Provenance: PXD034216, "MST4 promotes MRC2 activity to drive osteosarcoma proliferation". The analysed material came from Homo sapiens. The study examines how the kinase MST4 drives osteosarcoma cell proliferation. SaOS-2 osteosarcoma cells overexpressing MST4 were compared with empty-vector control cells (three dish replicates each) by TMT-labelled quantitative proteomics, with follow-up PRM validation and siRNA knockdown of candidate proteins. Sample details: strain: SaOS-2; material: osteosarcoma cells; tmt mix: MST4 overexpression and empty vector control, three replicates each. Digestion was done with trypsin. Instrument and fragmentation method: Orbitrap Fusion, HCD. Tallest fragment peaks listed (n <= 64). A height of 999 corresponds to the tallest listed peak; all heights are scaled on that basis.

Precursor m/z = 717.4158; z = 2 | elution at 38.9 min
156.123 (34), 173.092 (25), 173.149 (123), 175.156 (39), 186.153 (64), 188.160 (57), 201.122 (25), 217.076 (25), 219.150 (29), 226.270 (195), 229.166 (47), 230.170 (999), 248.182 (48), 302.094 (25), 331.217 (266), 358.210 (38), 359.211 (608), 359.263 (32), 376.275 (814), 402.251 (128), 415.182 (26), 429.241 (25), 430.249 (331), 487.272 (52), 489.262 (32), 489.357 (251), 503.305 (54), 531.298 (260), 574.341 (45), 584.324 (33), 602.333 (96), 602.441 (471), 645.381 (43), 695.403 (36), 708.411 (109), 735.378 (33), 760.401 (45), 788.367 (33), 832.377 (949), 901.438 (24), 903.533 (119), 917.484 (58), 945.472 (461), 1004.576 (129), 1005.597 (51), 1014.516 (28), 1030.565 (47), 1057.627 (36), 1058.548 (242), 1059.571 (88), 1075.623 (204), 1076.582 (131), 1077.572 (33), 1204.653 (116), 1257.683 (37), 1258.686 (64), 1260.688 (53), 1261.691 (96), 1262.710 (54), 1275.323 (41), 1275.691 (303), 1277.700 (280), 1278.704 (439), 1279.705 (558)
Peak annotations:
mz,ion
376.275,y1 +K[TMT6plex]
489.357,y2 +I
602.441,y3 +L
903.533,y6 +ADD
1004.576,y7 +T
1075.623,y8 +A
359.211,b1 +[TMT6plex]-E
430.249,b2 +A
531.298,b3 +T
602.333,b4 +A
832.377,b6 +DD
945.472,b7 +L
1058.548,b8 +I
584.324,b4-H2O
331.217,a1
402.251,a2
503.305,a3
574.341,a4
1030.565,a8
708.411,precursor-H2O++
173.092,int. AT
415.182,int. ADDL
230.170,whole tag
Likeliest peptide: [TMT6plex]-EATADDLIK[TMT6plex] (99%)
Modified residues: a TMT 6/10/11-plex tag on the N-terminus and a TMT 6/10/11-plex tag on K9 | Elemental formula: C57[13C]8H110N12[15N]2O21 | Calculated mass: 1432.8179 Da | Matched intensity: 65% | Backbone bonds with an ion: 7 of 8 | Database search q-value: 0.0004 | Protein's organism: Homo sapiens | Measured neutral mass: 1432.817 Da